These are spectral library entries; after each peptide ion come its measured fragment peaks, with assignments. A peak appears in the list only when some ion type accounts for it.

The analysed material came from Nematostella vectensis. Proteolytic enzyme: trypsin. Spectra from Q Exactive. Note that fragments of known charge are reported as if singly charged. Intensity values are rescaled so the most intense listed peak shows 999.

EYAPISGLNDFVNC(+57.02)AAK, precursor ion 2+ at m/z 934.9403
129.102 66 y1-H2O
136.076 129 imm(Y)
147.113 66 y1
201.123 49 y2-NH3
218.150 30 y2
265.118 156 a2
275.103 36 b2-H2O
280.166 46 internal PIS-H2O
293.113 142 b2
298.176 110 internal PIS
372.191 31 internal SGLN
449.219 43 y4
563.259 178 y5
662.328 66 y6
809.391 170 y7
924.431 102 y8
1038.467 373 y9
1151.554 48 y10
1208.579 317 y11
1295.609 714 y12
1505.739 999 y14
Est. probability: 0.90